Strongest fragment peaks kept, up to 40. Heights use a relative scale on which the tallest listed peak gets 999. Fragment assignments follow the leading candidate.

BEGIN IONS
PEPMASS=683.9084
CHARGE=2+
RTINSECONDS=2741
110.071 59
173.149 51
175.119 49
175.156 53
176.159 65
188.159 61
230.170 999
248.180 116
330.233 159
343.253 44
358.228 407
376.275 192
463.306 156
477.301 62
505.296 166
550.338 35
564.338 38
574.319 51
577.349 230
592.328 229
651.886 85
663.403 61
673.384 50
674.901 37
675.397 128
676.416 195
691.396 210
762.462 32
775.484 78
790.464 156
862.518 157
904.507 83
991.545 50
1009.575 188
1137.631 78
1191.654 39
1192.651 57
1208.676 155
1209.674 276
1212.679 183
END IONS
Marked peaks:
230.170 → tag ion
330.233 → a1
358.228 → b1
376.275 → y1
463.306 → y2
477.301 → a2
505.296 → b2
564.338 → a3
574.319 → b3-H2O
577.349 → y3
592.328 → b3
663.403 → a4
673.384 → b4-H2O
674.901 → precursor-H2O 2+
675.397 → precursor-NH3 2+
676.416 → y4
691.396 → b4
775.484 → y5
790.464 → b5
862.518 → y6
904.507 → b6
991.545 → b7
Possible sequences:
1. (tmt)-QFSVVNSK(tmt) [0.99]
Modifications: a TMT 6/10/11-plex tag on the N-terminus and a TMT 6/10/11-plex tag on K8; Molecular formula: C56[13C]8H105N13[15N]2O17; Monoisotopic mass: 1365.8022 Da; From protein: Zinc finger protein 334 (Zfp334, A2A4U6); Protein positions: 97-104; Measured neutral mass: 1365.802 Da; Order not shown by the fragments: none

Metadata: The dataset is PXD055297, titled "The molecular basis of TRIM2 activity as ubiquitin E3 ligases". Species listed for the study: Homo sapiens and Mus musculus. Recorded for this sample: method: TMT isobaric labelling, high pH reversed-phase fractionation, nanoLC-MS/MS DDA; fraction: fraction 3. enzyme=trypsin. Frag. method: HCD.